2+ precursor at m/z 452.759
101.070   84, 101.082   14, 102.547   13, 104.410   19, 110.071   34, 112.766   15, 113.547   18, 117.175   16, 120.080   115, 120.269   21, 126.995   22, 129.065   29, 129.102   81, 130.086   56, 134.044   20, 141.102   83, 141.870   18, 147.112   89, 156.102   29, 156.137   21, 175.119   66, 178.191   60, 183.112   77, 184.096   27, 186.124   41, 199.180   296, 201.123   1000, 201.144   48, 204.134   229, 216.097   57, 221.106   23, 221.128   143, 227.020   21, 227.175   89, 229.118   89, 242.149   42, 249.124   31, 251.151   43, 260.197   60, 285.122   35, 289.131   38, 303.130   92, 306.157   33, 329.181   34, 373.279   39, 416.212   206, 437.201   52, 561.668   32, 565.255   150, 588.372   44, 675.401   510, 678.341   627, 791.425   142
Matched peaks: y1 +R 175.119 | y2 +M 306.157 | y3 +M 437.201 | y4 +Q 565.255 | y5 +L 678.341 | y6 +I 791.425 | b2 +II 227.175 | y2-NH3 289.131 | a2 199.180 | Q immonium 101.070
Best candidate: IILQMMR (0.85); IIIQMMR (0.15)
Chemical formula: C39H73N11O9S2
Calculated monoisotopic mass: 903.5034 Da
Explained intensity: 30%
Cleavages seen: 6 of 6
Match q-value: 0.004
Neutral mass: 903.503 Da

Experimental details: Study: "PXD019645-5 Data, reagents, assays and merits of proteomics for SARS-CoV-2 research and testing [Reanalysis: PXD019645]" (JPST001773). Digestion enzyme: trypsin. The peptides were measured on Orbitrap Fusion Lumos.